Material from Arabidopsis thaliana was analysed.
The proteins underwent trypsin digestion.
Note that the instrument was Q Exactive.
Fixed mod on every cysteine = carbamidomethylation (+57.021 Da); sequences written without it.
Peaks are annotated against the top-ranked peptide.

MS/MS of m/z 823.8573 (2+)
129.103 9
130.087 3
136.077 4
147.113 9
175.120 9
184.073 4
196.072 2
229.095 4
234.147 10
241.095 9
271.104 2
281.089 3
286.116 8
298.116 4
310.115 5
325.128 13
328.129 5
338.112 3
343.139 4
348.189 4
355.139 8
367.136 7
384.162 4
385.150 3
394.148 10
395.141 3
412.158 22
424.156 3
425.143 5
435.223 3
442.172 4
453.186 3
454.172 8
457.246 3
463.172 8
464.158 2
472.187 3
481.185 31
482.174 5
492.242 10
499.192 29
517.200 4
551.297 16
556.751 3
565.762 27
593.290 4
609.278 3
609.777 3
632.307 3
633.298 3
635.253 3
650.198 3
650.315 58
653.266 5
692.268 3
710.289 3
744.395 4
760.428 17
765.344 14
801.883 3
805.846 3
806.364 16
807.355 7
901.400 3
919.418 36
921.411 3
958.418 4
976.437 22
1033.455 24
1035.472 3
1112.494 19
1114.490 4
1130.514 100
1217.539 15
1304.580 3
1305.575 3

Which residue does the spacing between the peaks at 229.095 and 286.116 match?
For a gap of 57.021, the match is glycine (G), with residue mass 57.021.

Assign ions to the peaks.
  147.113 y1
  234.147 y2
  348.189 y3
  435.223 y4
  492.242 y5
  593.290 y6
  650.315 y7
  765.344 y8
  919.418 y10
  976.437 y11
  1033.455 y12
  1130.514 y13
  565.762 y13^2+
  1217.539 y14
  609.278 y14^2+
  1304.580 y15
  229.095 b4
  286.116 b5
  343.139 b6
  517.200 b8
  129.103 y1-H2O
  130.087 y1-NH3
  632.307 y7-H2O
  901.400 y10-H2O
  958.418 y11-H2O
  1112.494 y13-H2O
  556.751 y13-H2O^2+
  325.128 b6-H2O
  412.158 b7-H2O
  499.192 b8-H2O
  653.266 b10-H2O
  710.289 b11-H2O
  807.355 b12-H2O
  609.777 y14^2+ iso1
  1305.575 y15 iso1

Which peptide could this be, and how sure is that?
GGGGGGSSPGGPGN[Deamidated]GTGSNSK (confident, 99%)

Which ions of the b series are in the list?
b4, b5, b6 and b8.